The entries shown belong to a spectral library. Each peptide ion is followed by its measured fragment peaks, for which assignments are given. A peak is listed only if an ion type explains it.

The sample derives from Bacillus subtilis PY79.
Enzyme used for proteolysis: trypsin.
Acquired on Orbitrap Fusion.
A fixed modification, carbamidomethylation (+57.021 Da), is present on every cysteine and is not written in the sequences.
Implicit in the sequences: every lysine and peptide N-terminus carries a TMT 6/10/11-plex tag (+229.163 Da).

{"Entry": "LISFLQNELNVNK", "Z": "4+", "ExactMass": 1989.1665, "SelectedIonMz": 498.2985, "masses": [101.071, 102.055, 120.081, 216.099, 226.083, 230.171, 242.151, 243.110, 244.094, 315.261, 339.167, 343.255, 357.178, 372.153, 376.277, 456.340, 473.294, 485.237, 490.320, 525.362, 543.372, 589.389, 662.446, 672.430, 686.405, 690.441, 703.432, 775.531, 803.525, 816.517, 931.583, 1045.629, 1157.644, 1174.668], "heights": [5, 5, 36, 5, 14, 49, 6, 7, 12, 7, 6, 28, 6, 7, 50, 32, 15, 4, 94, 38, 76, 24, 25, 33, 8, 100, 23, 5, 46, 9, 26, 9, 7, 21], "assignment": ["immonium Q", "immonium E", "immonium F", "internal-NE-CO", "internal-NE-H2O", "tag ion", "internal-LQ", "internal-QN", "internal-NE", "a1", "internal-NEL-H2O", "b1", "internal-NEL", "internal-QNE", "y1", "b2", "y2-NH3", "internal-LQNE", "y2", "b3-H2O", "b3", "y3", "a4", "b4-H2O", "y4-NH3", "b4", "y4", "a5", "b5", "y5", "b6", "b7", "b8-NH3", "b8"]}
Est. probability: 99%

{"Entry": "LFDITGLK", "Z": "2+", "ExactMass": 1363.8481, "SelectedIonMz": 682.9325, "masses": [120.081, 230.171, 315.261, 343.256, 376.277, 462.330, 489.362, 490.324, 546.383, 605.352, 647.432, 690.441, 718.435, 760.516, 791.490, 801.475, 819.484, 858.499, 875.543, 876.508, 961.594, 989.589, 1022.611, 1364.860], "heights": [4, 45, 14, 19, 19, 3, 5, 7, 17, 56, 20, 2, 12, 24, 2, 2, 10, 3, 9, 12, 5, 8, 19, 100], "assignment": ["immonium F", "tag ion", "a1", "b1", "y1", "a2", "y2", "b2", "y3", "b3", "y4", "a4", "b4", "y5", "a5", "b5-H2O", "b5", "b6-H2O", "y6", "b6", "a7", "b7", "y7", "prec"]}
Est. probability: 99%

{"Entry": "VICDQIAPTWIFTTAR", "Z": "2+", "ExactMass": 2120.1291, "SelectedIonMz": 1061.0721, "masses": [120.081, 158.093, 175.120, 199.109, 229.131, 230.171, 246.156, 274.123, 276.068, 300.172, 301.245, 329.240, 367.180, 385.189, 404.126, 414.329, 442.324, 498.275, 517.208, 574.366, 595.323, 602.354, 717.383, 817.445, 845.442, 930.534, 940.510, 958.529, 1029.561, 1092.587, 1163.620, 1276.721, 1387.753, 1404.769, 1405.772], "heights": [3, 3, 15, 4, 4, 100, 4, 4, 2, 5, 40, 67, 5, 11, 6, 7, 23, 4, 6, 6, 6, 8, 63, 14, 52, 5, 4, 23, 21, 25, 24, 9, 6, 13, 14], "assignment": ["immonium F", "y1-NH3", "y1", "internal-PT", "y2-NH3", "tag ion", "y2", "internal-IC", "internal-CD", "internal-WI", "a1", "b1", "internal-PTW-H2O", "internal-PTW", "internal-CDQ", "a2", "b2", "y8++", "internal-ICDQ", "a3", "y5", "b3", "b4", "a5", "b5", "a6", "b6-H2O", "b6", "b7", "y9", "y10", "y11", "y12-NH3", "y12", "y12 isotope"]}
Est. probability: 99%

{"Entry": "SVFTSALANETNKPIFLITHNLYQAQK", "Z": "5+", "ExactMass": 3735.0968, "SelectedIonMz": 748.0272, "masses": [110.072, 120.081, 136.076, 183.150, 211.145, 230.171, 239.115, 252.110, 261.161, 317.204, 353.159, 376.278, 388.278, 416.273, 466.243, 471.299, 487.311, 504.337, 563.342, 573.359, 575.374, 646.379, 664.390, 686.409, 703.433, 723.427, 733.412, 751.422, 794.466, 804.450, 822.460, 849.472, 866.497, 935.544, 979.582, 1006.580, 1076.601, 1093.625, 1213.658, 1230.682, 1331.734, 1794.019, 1822.018, 2032.152, 2179.219, 2292.308], "heights": [26, 22, 8, 11, 10, 67, 9, 11, 5, 13, 8, 41, 8, 45, 7, 5, 8, 33, 36, 11, 45, 25, 23, 14, 26, 8, 74, 51, 15, 42, 100, 5, 33, 26, 20, 13, 8, 32, 6, 9, 8, 5, 15, 6, 10, 10], "assignment": ["immonium H", "immonium F", "immonium Y", "internal-PI-CO", "internal-PI", "tag ion", "internal-TH", "internal-HN", "internal-IF", "b1", "internal-THN", "y1", "a2", "b2", "internal-ITHN", "internal-PIFL", "y2-NH3", "y2", "b3", "internal-TNK", "y3", "b4-H2O", "b4", "y4-NH3", "y4", "a5", "b5-H2O", "b5", "a6", "b6-H2O", "b6", "y5-NH3", "y5", "b7", "y6", "b8", "y7-NH3", "y7", "y8-NH3", "y8", "y9", "a13", "b13", "b15", "b16", "b17"]}
Est. probability: 99%